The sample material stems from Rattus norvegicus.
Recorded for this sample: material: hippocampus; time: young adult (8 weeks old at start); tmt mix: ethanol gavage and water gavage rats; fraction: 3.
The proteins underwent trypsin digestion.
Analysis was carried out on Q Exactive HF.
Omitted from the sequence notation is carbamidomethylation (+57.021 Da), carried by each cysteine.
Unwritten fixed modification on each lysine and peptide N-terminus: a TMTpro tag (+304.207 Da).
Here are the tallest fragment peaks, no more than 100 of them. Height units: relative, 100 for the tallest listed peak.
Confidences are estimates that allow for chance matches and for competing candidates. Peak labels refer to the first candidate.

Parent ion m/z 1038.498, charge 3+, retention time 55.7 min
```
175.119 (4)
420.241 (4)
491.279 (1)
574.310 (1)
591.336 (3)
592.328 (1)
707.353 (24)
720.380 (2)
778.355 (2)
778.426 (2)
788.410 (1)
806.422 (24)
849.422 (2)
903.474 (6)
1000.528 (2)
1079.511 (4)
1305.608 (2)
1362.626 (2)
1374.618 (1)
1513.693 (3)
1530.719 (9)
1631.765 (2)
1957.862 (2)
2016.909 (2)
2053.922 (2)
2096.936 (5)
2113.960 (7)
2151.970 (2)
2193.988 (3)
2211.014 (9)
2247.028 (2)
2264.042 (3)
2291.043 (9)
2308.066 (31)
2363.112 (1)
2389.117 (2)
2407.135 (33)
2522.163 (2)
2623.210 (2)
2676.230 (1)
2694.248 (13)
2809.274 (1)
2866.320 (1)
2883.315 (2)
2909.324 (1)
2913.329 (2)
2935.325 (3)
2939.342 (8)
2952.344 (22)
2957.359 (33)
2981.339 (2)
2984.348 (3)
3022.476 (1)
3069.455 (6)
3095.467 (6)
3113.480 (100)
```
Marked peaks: 175.119 is y1, 420.241 is b1, 491.279 is b2, 574.310 is b3-H2O, 591.336 is y4, 592.328 is b3, 707.353 is b4, 720.380 is y5, 778.426 is a5, 788.410 is b5-H2O, 806.422 is b5, 849.422 is y6, 903.474 is b6, 1000.528 is b7, 1079.511 is y8, 1305.608 is y10, 1362.626 is y11, 1513.693 is y13-NH3, 1530.719 is y13, 1631.765 is y14, 2016.909 is y17, 2096.936 is y18-NH3, 2113.960 is y18, 2193.988 is y19-NH3, 2211.014 is y19, 2291.043 is y20-NH3, 2308.066 is y20, 2389.117 is y21-H2O, 2407.135 is y21, 2522.163 is y22, 2623.210 is y23, 2676.230 is y24-H2O, 2694.248 is y24, 3113.480 is p
Candidate: DATDVPPPPCQTPAGPETEEEPYRR
Conf.: 99%
Chemical formula: C127[13C]7H206N34[15N]2O47S
Backbone bonds with an ion: 17 of 24
Precursor neutral mass: 3112.472 Da
Residues the ladder does not order: P9-Q11, P13-A14, P16-E17, T18-E19, P22-R24